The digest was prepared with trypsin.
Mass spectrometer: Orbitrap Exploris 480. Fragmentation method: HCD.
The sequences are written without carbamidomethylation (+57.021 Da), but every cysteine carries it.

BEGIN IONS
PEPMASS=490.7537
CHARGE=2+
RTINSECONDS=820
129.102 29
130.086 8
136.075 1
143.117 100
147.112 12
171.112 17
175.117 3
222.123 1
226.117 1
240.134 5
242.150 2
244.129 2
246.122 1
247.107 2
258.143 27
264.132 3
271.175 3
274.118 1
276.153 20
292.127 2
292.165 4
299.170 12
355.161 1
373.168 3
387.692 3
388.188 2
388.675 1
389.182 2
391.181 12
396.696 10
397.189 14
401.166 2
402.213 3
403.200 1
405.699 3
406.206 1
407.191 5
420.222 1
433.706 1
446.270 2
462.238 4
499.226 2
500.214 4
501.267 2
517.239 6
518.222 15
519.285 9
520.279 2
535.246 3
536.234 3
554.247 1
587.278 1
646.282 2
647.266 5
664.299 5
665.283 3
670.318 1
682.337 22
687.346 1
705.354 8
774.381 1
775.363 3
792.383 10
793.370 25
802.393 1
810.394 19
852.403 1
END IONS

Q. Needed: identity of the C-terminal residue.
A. K, lysine.

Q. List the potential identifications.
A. GIQYKDEK
Confidence: firm

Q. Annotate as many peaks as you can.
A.
- 143.12: a2
- 129.10: y1-H2O
- 258.14: y2-H2O
- 793.37: y6-NH3
- 682.34: y5
- 276.15: y2
- 810.39: y6
- 171.11: b2
- 397.19: y6-NH3++
- 299.17: b3
- 147.11: y1
- 391.18: y3
- 792.38: y6-H2O
- 396.70: y6-H2O++
- 705.35: b6
- 130.09: y1-NH3
- 407.19: int YKD
- 292.17: int YK
- 535.25: int QYKD
- 536.23: int YKDE
- 264.13: int QY-CO
- 271.18: a3
- 373.17: y3-H2O
- 405.70: y6++
- 292.13: int QY
- 501.27: y4-H2O
- 244.13: int KD
- 242.15: int IQ
- 420.22: int QYK
- 687.35: b6-H2O
- 136.08: imm Y

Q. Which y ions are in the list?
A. y1, y2, y3, y5 and y6.

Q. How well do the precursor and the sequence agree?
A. theoretical_mz=490.7560; error=-4.7 ppm.

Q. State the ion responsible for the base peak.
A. m/z: 143.117 | Ion: a2 | Description: the first 2 residues (GI), charge 1+, minus CO

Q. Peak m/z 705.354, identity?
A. m/z 705.354 is b6: the first 6 residues (GIQYKD), charge 1+.